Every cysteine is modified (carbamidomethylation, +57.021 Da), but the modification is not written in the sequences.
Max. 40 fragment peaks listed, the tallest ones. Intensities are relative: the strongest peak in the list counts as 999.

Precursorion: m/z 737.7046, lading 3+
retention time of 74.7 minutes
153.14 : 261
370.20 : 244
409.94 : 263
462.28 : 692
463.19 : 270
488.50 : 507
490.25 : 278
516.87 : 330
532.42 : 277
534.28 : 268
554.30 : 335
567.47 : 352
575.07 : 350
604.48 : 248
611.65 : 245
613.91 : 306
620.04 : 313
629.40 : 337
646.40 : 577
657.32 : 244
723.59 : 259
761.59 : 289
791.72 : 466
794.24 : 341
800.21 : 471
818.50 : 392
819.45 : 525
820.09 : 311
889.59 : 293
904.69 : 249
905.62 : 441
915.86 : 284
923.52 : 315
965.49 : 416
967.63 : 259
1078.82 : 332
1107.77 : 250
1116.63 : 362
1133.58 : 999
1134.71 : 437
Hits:
1) [Carbamyl]-KIEFEQFLPMMQAISNNK - very low, 35%
2) something else - medium, 65%
Peak assignments:
409.94  b6^2+
462.28  y4
463.19  y4 M+1
567.47  y10^2+
629.40  y6-NH3
646.40  y6
761.59  y13^2+
818.50  b6
905.62  y8
965.49  b7
1133.58  y10
1134.71  y10 M+1

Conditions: Sample species: Homo sapiens. Sample details: material: vastus lateralis muscle; clinical group: healthy, physically active; treatment: daily deuterium oxide (D2O) intake; time: day 8 of D2O intake. Protease for the digest: trypsin. Spectra were recorded on Q Exactive HF using HCD fragmentation. Fragment tolerance: 0.5 m/z.